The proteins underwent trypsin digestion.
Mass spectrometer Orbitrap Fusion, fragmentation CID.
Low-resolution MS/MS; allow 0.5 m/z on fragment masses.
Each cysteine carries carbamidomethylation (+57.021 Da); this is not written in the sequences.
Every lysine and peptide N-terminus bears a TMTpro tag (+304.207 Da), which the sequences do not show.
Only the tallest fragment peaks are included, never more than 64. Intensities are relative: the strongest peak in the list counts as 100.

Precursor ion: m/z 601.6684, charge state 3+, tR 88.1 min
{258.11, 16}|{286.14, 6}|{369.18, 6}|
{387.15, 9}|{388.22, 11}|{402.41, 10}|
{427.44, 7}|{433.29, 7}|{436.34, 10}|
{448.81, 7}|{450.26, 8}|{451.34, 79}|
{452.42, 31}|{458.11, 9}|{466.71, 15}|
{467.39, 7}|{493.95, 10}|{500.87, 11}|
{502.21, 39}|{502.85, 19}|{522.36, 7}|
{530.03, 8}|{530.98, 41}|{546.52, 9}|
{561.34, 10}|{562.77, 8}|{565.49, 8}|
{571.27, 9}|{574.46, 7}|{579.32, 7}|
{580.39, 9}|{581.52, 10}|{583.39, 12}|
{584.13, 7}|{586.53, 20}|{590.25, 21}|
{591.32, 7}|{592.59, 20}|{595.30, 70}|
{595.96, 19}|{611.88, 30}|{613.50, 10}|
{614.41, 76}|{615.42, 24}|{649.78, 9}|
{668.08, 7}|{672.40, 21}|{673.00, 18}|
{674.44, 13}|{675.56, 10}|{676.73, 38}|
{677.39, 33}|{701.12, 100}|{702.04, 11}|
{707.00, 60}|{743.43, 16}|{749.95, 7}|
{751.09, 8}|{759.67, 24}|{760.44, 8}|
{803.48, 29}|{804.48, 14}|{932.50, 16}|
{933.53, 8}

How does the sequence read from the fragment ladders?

Converting the precursor at m/z 601.6684 (3+) to neutral mass gives 1801.983 Da.

In the y series, reading runs from the C-terminus and begins at water plus a proton (19.018):
y1 451.34: +432.32 = K(+304.21)
y2 614.41: +163.07 = Y
y3 743.43: +129.02 = E
End of the y ladder to MH+: 1059.56 = unidentified residues

b ladder as read from the N-terminus, with a proton (1.007) as the base:
b2 561.34: +560.33 = a mass that would fit Q + Q, after taking off the terminal +304.21
b3 674.44: +113.10 = L/I
b4 803.48: +129.04 = E
b5 932.50: +129.02 = E

Between the cleavages of b 932.50 and y 743.43, by the precursor mass: 128.07 = Q

Sequence with mass gaps: <560.33>LEEQEYK. Each L may be isoleucine.

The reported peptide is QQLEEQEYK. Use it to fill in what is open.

The gap of 560.33 is [+304.2071]-QQ, calculated 560.324.
Whole peptide: calculated 1801.971 Da, measured 1801.983.

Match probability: 99%
Explained peaks:
451.34 y1
614.41 y2
743.43 y3
436.34 y4 2+
500.87 y5 2+
565.49 y6 2+
561.34 b2
674.44 b3
803.48 b4
402.41 b4 2+
932.50 b5
466.71 b5 2+
530.98 b6 2+
595.30 b7 2+
676.73 b8 2+
427.44 y4-H2O 2+
586.53 b7-H2O 2+
452.42 y1 iso1
615.42 y2 iso1
804.48 b4 iso1
933.53 b5 iso1